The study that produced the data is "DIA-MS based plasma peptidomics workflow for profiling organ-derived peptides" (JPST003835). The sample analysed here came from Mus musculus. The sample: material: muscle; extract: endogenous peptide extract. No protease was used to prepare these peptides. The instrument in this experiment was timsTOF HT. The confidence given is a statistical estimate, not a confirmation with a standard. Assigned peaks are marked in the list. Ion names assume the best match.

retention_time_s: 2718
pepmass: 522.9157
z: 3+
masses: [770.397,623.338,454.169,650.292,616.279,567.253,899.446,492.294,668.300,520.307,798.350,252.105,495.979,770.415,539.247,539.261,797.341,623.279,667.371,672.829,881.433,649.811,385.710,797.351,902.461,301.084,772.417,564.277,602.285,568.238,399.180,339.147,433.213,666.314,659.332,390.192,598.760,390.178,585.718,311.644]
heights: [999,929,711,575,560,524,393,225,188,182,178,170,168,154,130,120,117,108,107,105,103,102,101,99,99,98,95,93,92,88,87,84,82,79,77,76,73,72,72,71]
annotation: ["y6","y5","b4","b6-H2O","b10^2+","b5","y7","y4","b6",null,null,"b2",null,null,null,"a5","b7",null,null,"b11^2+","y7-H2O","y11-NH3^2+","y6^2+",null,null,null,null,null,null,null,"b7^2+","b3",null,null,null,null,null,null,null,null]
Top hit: HNSDLTEFMRLFG
ID confidence: very strong
Modified residues: none
Elemental formula: C69H103N19O21S
Calculated mass: 1565.7297 Da
Precursor mass error: -2.8 ppm
Cleavages seen: 10 of 12
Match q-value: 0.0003
Protein: Tripeptidyl-peptidase 1 (Tpp1, O89023)
Organism: Mus musculus
Precursor neutral mass: 1565.725 Da
Stretches of unproven order: H1-N2, F12-G13